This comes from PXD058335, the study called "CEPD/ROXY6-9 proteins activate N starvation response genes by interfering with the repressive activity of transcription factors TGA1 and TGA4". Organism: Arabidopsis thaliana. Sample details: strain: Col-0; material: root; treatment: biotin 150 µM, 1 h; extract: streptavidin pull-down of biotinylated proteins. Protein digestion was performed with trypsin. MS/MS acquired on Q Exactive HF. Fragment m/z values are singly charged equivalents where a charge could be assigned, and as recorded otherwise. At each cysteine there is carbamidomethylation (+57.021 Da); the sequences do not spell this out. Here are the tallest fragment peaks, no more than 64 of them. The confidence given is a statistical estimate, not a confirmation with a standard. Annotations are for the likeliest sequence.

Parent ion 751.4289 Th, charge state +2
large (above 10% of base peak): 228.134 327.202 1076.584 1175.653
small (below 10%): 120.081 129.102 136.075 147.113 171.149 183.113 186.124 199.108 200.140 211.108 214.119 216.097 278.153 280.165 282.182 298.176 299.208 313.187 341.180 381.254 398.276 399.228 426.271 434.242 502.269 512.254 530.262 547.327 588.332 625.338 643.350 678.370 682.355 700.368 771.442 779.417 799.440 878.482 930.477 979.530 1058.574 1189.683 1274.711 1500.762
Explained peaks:
y1 +K 147.113
y2 +M 278.153
y4 +GV 434.242
y5 +L 547.327
y6 +M 678.370
y7 +T 779.417
y8 +V 878.482
y9 +T 979.530
y10 +P 1076.584
y11 +V 1175.653
y11²⁺ 588.332
y12 +V 1274.711
b2 +LN 228.134
b3 +V 327.202
b4 +V 426.271
y1-H2O 129.102
y10-H2O 1058.574
b2-NH3 211.108
a2 200.140
a3 299.208
a4 398.276
int(NV-CO) 186.124
int(PT) 199.108
int(NV) 214.119
int(VPT-H2O) 280.165
int(VPT) 298.176
int(NVV) 313.187
int(PTVTM) 530.262
int(PTVTML) 643.350
Likeliest peptide: LNVVPTVTMLGVMK
Reliability: confident, 99%
Runners-up: none in contention
Modified residues: none | Elemental formula: C67H120N16O18S2 | Calculated mass: 1500.8408 Da | Mass error: +1.6 ppm | Explained intensity: 88% | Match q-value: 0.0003 | Species: Arabidopsis thaliana | Residues the ladder does not order: L1-N2, G11-V12